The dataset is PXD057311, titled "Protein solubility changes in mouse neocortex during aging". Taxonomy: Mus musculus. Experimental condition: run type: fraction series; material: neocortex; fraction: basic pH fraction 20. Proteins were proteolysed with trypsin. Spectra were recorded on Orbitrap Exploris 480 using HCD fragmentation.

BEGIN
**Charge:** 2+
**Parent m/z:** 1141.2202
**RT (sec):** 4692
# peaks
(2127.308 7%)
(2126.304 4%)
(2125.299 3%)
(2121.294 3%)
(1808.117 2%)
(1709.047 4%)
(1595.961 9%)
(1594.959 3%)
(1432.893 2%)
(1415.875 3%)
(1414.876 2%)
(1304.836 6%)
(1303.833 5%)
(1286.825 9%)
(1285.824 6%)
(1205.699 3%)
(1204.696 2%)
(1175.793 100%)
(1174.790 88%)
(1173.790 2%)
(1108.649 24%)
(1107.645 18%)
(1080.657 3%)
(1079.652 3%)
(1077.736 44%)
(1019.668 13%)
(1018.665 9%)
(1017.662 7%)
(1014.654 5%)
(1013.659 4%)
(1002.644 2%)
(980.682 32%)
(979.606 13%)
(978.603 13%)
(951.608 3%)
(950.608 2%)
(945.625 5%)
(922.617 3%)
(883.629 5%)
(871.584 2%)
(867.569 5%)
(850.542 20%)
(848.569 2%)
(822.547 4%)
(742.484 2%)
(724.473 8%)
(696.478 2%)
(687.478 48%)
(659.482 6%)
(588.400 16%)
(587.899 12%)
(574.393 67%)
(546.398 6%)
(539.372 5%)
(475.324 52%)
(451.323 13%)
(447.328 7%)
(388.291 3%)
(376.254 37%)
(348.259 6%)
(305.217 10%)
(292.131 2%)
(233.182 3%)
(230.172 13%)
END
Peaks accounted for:
| m/z | ion |
|---|---|
| 292.131 | internal-YQ |
| 305.217 | whole tag |
| 348.259 | a1 |
| 376.254 | b1 |
| 447.328 | a2 |
| 451.323 | y1 |
| 475.324 | b2 |
| 546.398 | a3 |
| 574.393 | b3 |
| 659.482 | a4 |
| 687.478 | b4 |
| 724.473 | internal-PPPK(tmtpro) |
| 822.547 | a5 |
| 850.542 | b5 |
| 883.629 | y2 |
| 950.608 | a6 |
| 978.603 | b6 |
| 979.606 | b6 M+1 |
| 980.682 | y3 |
| 1077.736 | y4 |
| 1079.652 | a7 |
| 1080.657 | a7 M+1 |
| 1107.645 | b7 |
| 1108.649 | b7 M+1 |
| 1174.790 | y5 |
| 1175.793 | y5 M+1 |
| 1204.696 | b8 |
| 1205.699 | b8 M+1 |
| 1285.824 | y6-H2O |
| 1303.833 | y6 |
| 1304.836 | y6 M+1 |
| 1414.876 | y7-NH3 |
| 1415.875 | y7-NH3 M+1 |
| 1594.959 | y8 |
Peptide candidates:
* (tmtpro)-AVVIYQEPPPK(tmtpro)K(tmtpro) (high, 99%)
Mods: a TMTpro tag on the N-terminus, a TMTpro tag on K11 and a TMTpro tag on K12
Molecular formula: C89[13C]21H180N18[15N]6O26
Monoisotopic mass: 2280.4027 Da
Mass error: +10.1 ppm
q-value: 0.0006
Protein: Long-chain-fatty-acid--CoA ligase ACSBG1 (Acsbg1, Q99PU5)
Organism: Mus musculus
Order not fixed by the main ion series: none